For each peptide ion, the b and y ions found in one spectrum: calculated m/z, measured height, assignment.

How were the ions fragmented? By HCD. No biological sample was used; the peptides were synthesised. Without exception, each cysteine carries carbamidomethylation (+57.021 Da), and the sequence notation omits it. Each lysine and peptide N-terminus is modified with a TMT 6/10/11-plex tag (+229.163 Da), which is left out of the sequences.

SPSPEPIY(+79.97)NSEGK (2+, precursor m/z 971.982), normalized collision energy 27
1) (317.202 100) (b(1))
2) (376.276 15) (y(1))
3) (433.297 29) (y(2))
4) (501.287 45) (b(3))
5) (562.340 5) (y(3))
6) (608.794 8) (y(8)^2+)
7) (649.372 10) (y(4))
8) (721.842 17) (y(10)^2+)
9) (727.382 56) (b(5))
10) (763.415 6) (y(5))
11) (813.884 71) (y(12)^2+)
12) (937.519 10) (b(7))
13) (1006.444 7) (y(6))
14) (1180.549 4) (b(8))
15) (1216.581 55) (y(8))
16) (1345.624 4) (y(9))
17) (1442.677 25) (y(10))
18) (1510.666 13) (b(11))
19) (1529.709 5) (y(11))
20) (1626.761 37) (y(12))

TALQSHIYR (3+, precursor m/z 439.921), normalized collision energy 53
1) (175.119 45) (y(1))
2) (331.218 100) (b(1))
3) (338.182 27) (y(2))
4) (402.255 92) (b(2))
5) (451.266 13) (y(3))
6) (515.339 17) (b(3))
7) (588.325 3) (y(4))
8) (643.398 4) (b(4))
9) (675.357 2) (y(5))

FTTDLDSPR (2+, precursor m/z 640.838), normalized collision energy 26
1) (175.119 8) (y(1))
2) (359.204 100) (y(3))
3) (377.239 8) (b(1))
4) (587.315 42) (y(5))
5) (694.361 50) (b(4))
6) (904.437 17) (y(8))
7) (922.472 92) (b(6))
8) (1009.504 17) (b(7))

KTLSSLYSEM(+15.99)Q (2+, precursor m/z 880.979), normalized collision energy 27
1) (147.076 13) (y(1))
2) (294.112 54) (y(2))
3) (423.154 6) (y(3))
4) (488.316 4) (b(5)^2+)
5) (510.186 18) (y(4))
6) (544.858 19) (b(6)^2+)
7) (587.428 10) (b(1))
8) (626.389 37) (b(7)^2+)
9) (669.905 23) (b(8)^2+)
10) (673.250 12) (y(5))
11) (688.476 4) (b(2))
12) (734.427 94) (b(9)^2+)
13) (786.334 3) (y(6))
14) (801.560 8) (b(3))
15) (807.944 100) (b(10)^2+)
16) (888.592 8) (b(4))
17) (960.398 1) (y(8))
18) (975.624 7) (b(5))
19) (1088.708 19) (b(6))
20) (1251.771 25) (b(7))
21) (1338.803 8) (b(8))
22) (1467.846 13) (b(9))